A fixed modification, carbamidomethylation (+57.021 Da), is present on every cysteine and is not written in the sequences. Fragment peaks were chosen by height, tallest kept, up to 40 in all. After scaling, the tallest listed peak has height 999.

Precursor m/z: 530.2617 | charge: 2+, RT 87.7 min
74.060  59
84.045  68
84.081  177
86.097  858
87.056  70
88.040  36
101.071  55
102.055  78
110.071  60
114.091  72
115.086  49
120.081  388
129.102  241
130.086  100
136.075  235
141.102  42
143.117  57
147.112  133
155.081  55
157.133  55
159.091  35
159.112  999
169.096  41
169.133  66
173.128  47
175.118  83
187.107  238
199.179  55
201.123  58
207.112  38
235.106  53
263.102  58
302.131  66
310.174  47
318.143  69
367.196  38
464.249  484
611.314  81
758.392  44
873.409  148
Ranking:
* SVDFFPGYK, 0.99
Elemental formula: C52H70N10O14
Error: +1.5 ppm
Measured neutral mass: 1058.509 Da
Peptide ends: one end was not made by the enzyme
Order not shown by the fragments: S1-V2
Fragment matches:
74.060  59 ?
84.045  68 ?
84.081  177 imm(K-NH3)
86.097  858 ?
87.056  70 ?
88.040  36 imm(D)
101.071  55 ?
102.055  78 ?
110.071  60 ?
114.091  72 ?
115.086  49 ?
120.081  388 imm(F)
129.102  241 y1-H2O
130.086  100 y1-NH3
136.075  235 imm(Y)
141.102  42 ?
143.117  57 ?
147.112  133 y1
155.081  55 internal-PG
157.133  55 ?
159.091  35 ?
159.112  999 a2
169.096  41 b2-H2O
169.133  66 ?
173.128  47 ?
175.118  83 ?
187.107  238 b2
199.179  55 ?
201.123  58 ?
207.112  38 ?
235.106  53 internal-DF-CO
263.102  58 internal-DF
302.131  66 b3
310.174  47 y2
318.143  69 internal-PGY
367.196  38 y3
464.249  484 y4
611.314  81 y5
758.392  44 y6
873.409  148 y7

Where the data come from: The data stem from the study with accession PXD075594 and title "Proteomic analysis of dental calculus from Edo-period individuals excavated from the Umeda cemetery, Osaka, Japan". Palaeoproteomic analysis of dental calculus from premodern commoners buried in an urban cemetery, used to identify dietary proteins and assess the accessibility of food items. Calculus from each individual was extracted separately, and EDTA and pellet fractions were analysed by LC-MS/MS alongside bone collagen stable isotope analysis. Sample conditions: organism: Homo sapiens; material: dental calculus (archaeological). The protease here was trypsin. MS instrument: Q Exactive Plus | fragmentation: HCD.